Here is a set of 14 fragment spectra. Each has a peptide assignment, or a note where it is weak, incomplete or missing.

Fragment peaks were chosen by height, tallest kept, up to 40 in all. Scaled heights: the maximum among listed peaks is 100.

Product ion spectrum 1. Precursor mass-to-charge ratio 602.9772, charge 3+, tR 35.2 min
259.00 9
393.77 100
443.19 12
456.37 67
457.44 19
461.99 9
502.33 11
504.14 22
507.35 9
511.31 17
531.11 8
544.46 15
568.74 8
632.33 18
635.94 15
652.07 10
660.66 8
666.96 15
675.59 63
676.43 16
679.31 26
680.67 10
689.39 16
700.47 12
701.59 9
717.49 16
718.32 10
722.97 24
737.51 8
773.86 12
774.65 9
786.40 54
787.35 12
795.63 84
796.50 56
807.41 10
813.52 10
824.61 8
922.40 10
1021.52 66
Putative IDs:
* [Carbamidomethyl]-ASFSSGSLKVPGGAGGGSAR [uncertain, 60%]
Peaks accounted for:
- y10^2+, 393.77
- y11^2+, 443.19
- b9^2+, 461.99
- b10-H2O^2+, 502.33
- y6, 504.14
- y12^2+, 507.35
- b10^2+, 511.31
- y8, 632.33
- y15^2+, 635.94
- y16^2+, 679.31
- y9, 689.39
- b16-H2O^2+, 700.47
- y17^2+, 722.97
- y10, 786.40
- y10 13C, 787.35
- b9, 922.40
- b10, 1021.52

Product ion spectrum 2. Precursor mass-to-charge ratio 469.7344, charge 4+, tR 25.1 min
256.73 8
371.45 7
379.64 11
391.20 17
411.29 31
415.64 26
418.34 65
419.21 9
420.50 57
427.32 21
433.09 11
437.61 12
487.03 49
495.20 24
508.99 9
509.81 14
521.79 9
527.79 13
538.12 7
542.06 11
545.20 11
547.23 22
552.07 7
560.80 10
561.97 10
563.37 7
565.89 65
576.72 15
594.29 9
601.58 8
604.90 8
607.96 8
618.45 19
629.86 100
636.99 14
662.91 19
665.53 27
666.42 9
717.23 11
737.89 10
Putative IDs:
* ALEHH[Carbamidomethyl]RSEIQAEQDR [outside chance, 20%]
* [Carbamidomethyl]-ALEHHRSEIQAEQDR [outside chance, 20%]
* ALEH[Carbamidomethyl]HRSEIQAEQDR [outside chance, 15%]
* ALE[Carbamidomethyl]HHRSEIQAEQDR [outside chance, 5%]
Peaks accounted for for the leading candidate:
- y10^3+, 411.29
- y3, 418.34
- y3 13C, 419.21
- b10^3+, 420.50
- b12^3+, 487.03
- y8^2+, 495.20
- y4, 547.23
- b9^2+, 565.89
- y5, 618.45
- b10^2+, 629.86
- b11^2+, 665.53

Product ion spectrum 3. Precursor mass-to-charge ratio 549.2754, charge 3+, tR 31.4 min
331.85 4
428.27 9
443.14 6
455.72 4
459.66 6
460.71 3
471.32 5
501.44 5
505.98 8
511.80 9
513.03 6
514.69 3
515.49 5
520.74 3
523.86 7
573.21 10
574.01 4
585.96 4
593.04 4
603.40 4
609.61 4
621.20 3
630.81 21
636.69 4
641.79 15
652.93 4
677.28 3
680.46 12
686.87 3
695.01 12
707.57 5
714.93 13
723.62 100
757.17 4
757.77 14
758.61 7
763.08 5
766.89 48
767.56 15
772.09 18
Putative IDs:
* LSGQDVERGTFSH[Carbamidomethyl]R [favoured, 65%]
Peaks accounted for:
- y13^3+, 511.80
- y8^2+, 523.86
- y9^2+, 573.21
- y4, 603.40
- y11^2+, 695.01
- y12^2+, 723.62
- y13^2+, 766.89

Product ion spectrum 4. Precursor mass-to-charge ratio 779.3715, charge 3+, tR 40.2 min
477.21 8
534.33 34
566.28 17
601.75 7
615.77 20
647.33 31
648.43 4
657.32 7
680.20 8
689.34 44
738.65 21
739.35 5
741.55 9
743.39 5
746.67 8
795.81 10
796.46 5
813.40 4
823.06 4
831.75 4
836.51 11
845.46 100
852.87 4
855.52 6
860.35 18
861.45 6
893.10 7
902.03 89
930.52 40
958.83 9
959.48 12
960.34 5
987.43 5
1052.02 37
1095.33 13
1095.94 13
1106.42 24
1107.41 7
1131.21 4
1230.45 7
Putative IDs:
* ALGMHETVM[Dioxidation]EVM[Oxidation]VNVLGGGESK [uncertain, 45%]
* ALGM[Dioxidation]HETVMEVM[Oxidation]VNVLGGGESK [uncertain, 40%]
Peaks accounted for for the leading candidate:
- y5, 477.21
- y6, 534.33
- b10^2+, 566.28
- b11^2+, 615.77
- y7, 647.33
- y7 13C, 648.43
- b12^2+, 689.34
- b13^2+, 738.65
- b14^2+, 795.81
- b15-H2O^2+, 836.51
- b15^2+, 845.46
- y9, 860.35
- y9 13C, 861.45
- b16-H2O^2+, 893.10
- b16^2+, 902.03
- b17^2+, 930.52
- b18^2+, 958.83
- y10, 959.48
- y10 13C, 960.34
- b19^2+, 987.43
- b20^2+, 1052.02
- b21^2+, 1095.94
- y11, 1106.42
- y11 13C, 1107.41
- b11, 1230.45

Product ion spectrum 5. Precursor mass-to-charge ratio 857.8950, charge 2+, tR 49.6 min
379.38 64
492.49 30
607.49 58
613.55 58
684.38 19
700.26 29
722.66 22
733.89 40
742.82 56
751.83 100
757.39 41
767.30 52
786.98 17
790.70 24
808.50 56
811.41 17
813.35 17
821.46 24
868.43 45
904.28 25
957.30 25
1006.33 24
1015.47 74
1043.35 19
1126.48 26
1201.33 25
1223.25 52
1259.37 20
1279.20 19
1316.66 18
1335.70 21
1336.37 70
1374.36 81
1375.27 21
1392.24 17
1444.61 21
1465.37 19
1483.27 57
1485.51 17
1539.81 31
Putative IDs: none found

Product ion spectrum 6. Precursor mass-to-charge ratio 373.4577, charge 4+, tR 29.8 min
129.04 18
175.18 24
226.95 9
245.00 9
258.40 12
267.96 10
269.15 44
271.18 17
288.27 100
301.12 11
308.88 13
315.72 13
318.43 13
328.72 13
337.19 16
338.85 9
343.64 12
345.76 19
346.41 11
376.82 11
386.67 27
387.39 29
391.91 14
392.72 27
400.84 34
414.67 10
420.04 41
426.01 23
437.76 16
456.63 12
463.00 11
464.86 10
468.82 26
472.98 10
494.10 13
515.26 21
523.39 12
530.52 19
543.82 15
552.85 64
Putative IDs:
* [Carbamidomethyl]-SKC[Carbamidomethyl]EEIKATVIR [uncertain, 60%]
* SKC[Carbamidomethyl]EE[Carbamidomethyl]IKATVIR [outside chance, 5%]
Peaks accounted for for the leading candidate:
- y1, 175.18
- y2, 288.27
- b5^2+, 346.41
- y3, 387.39
- y7^2+, 400.84
- b9^2+, 552.85

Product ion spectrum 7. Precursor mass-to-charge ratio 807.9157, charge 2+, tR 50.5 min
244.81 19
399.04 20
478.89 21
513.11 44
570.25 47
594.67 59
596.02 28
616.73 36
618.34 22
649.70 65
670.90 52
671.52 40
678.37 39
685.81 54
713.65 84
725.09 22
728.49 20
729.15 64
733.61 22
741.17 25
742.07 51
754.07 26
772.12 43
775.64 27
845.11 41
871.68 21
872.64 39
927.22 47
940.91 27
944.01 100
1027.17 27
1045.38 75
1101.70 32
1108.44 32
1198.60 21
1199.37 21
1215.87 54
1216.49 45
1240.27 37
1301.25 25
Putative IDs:
* [Carbamidomethyl]-AM[Oxidation]VENGGLVTGNPLGI [uncertain, 45%]
* AM[Oxidation]VE[Carbamidomethyl]NGGLVTGNPLGI [outside chance, 15%]
Peaks accounted for for the leading candidate:
- y4, 399.04
- y5, 513.11
- y6, 570.25
- b5, 618.34
- y7, 670.90
- b8, 845.11
- b10-H2O, 1027.17
- b10, 1045.38
- b12-NH3, 1199.37
- b12, 1216.49
- y13, 1240.27

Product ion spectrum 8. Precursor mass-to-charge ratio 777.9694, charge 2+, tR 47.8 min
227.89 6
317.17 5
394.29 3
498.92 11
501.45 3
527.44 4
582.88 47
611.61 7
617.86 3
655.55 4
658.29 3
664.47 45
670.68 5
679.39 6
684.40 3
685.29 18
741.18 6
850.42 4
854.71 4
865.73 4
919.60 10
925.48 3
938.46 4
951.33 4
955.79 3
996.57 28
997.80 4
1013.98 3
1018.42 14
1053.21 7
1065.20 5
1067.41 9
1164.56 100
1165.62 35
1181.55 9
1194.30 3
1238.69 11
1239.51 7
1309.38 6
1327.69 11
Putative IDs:
* [Carbamidomethyl]-GLYPAPLKIIDAVK [favoured, 70%]
Peaks accounted for:
- b2, 227.89
- y3, 317.17
- y9^2+, 498.92
- y11^2+, 582.88
- y6, 658.29
- y12^2+, 664.47
- y9, 996.57
- y10, 1067.41
- y11, 1164.56
- y11 13C, 1165.62
- b11, 1238.69
- b11 13C, 1239.51
- y12, 1327.69

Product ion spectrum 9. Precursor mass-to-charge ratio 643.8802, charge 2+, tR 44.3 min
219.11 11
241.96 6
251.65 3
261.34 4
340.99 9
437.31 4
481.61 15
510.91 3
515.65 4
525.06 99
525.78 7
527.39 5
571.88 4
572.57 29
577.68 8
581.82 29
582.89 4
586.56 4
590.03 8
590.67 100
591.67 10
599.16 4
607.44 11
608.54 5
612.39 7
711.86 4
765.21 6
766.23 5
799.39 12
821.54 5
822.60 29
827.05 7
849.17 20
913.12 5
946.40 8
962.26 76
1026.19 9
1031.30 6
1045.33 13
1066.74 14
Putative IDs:
* [Carbamidomethyl]-LAVFSQPIINK [outside chance, 35%]
Peaks accounted for:
- b2, 241.96
- b3, 340.99
- y7, 799.39
- y8, 946.40
- b9, 1026.19
- y9, 1045.33

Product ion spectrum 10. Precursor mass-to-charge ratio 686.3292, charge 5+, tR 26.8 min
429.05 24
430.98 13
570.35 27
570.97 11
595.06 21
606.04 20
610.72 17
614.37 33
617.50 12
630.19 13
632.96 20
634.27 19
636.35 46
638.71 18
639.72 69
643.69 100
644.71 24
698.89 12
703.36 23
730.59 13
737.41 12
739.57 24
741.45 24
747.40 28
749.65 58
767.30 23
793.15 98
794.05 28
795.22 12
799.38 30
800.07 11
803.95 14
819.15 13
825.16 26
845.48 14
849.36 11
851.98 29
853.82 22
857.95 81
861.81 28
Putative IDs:
* SEEQKQQPPHSSSQQHSETQGPEFSRPPPR [probable, 90%]
Theoretical neutral mass: 3426.5937 Da
Order taken from the database: S1-Q15, H16-S17, E18-R30
Peaks accounted for:
- y13^2+, 749.65
- y14^2+ or y21^3+, 793.15
- b15^2+, 853.82

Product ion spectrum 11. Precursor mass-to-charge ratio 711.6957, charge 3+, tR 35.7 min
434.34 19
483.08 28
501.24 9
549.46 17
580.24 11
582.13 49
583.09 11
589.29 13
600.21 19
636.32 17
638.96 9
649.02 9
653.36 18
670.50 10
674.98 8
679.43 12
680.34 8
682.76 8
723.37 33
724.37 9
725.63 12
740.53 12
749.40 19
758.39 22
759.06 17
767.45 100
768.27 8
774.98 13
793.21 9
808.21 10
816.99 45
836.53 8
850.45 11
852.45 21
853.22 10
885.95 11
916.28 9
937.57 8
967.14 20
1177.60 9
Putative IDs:
* EATQAVLDKPE[Methyl]TLSSDASTR [probable, 85%]
Theoretical neutral mass: 2132.0597 Da
Order taken from the database: E1-A2, T3-Q4, L7-D8, P10-E11, S18-R20
Peaks accounted for:
- y4, 434.34
- b5, 501.24
- y5, 549.46
- y11^2+, 589.29
- b6, 600.21
- y6, 636.32
- y12^2+, 653.36
- y7, 723.37
- y7 13C, 724.37
- b14-H2O^2+, 740.53
- b14^2+, 749.40
- y14^2+, 767.45
- b15^2+, 793.21
- y15^2+, 816.99
- y8, 836.53
- b16^2+, 850.45
- y16^2+, 852.45
- b17^2+, 885.95
- y9, 937.57
- y18^2+, 967.14
- y11, 1177.60

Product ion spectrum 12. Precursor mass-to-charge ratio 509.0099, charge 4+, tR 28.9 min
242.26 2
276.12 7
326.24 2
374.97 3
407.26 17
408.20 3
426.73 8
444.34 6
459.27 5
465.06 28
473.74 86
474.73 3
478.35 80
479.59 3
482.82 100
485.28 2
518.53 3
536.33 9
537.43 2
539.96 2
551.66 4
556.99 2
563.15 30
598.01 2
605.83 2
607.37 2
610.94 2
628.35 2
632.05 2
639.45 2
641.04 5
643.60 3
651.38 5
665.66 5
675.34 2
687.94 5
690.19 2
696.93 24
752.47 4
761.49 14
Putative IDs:
* [Carbamidomethyl]-IKVEKPVVEMDGDEMTR [outside chance, 20%]
* IKVE[Carbamidomethyl]KPVVEMDGDEMTR [outside chance, 5%]
Peaks accounted for for the leading candidate:
- y2, 276.12
- y5^2+, 326.24
- y3, 407.26
- y3 13C, 408.20
- y4, 536.33
- y4 13C, 537.43
- y5, 651.38
- b6, 752.47

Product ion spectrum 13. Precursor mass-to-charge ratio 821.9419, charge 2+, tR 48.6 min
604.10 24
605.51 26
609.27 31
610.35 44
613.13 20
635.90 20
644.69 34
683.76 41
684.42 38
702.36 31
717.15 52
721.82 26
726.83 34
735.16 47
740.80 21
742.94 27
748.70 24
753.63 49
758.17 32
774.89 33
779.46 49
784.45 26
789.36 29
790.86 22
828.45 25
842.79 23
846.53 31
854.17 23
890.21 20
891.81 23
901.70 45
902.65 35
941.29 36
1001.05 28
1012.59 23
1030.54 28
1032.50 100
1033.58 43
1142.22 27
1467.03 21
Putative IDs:
* [Carbamidomethyl]-TVLLEALGSPSEDVR [favoured, 65%]
* TVLLE[Carbamidomethyl]ALGSPSEDVR [outside chance, 5%]
Peaks accounted for for the leading candidate:
- b6, 684.42
- y6, 702.36
- y14^2+, 742.94
- b7-H2O, 779.46
- y7, 789.36
- y8-H2O, 828.45
- y8, 846.53
- y10-H2O, 1012.59
- y10, 1030.54

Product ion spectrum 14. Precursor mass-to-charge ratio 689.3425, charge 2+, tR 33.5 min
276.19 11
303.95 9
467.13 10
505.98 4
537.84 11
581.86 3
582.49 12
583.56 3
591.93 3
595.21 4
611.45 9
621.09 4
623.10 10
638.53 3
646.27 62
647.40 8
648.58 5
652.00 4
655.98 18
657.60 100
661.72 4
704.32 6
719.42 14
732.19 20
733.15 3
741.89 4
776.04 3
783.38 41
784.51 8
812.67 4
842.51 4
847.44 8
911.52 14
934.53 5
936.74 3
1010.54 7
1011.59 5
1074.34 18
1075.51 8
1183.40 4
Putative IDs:
* [Carbamidomethyl]-VFYQHPNLM[Oxidation]R [probable, 85%]
Theoretical neutral mass: 1376.6659 Da
Order taken from the database: P6-R10
Peaks accounted for:
- a2, 276.19
- b2, 303.95
- b3, 467.13
- y8^2+, 537.84
- b4, 595.21
- y9^2+, 611.45
- y5, 646.27
- y5 13C, 647.40
- a5, 704.32
- b5, 732.19
- b5 13C, 733.15
- y6, 783.38
- y6 13C, 784.51
- y7, 911.52
- y8, 1074.34
- y8 13C, 1075.51

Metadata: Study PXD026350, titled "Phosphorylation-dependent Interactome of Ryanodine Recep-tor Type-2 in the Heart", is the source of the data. The sample was prepared from Mus musculus. Proteolysis was carried out with trypsin. Spectra were acquired by CID fragmentation; the instrument was LTQ Orbitrap Discovery. Fragment m/z values are accurate only to about 0.5.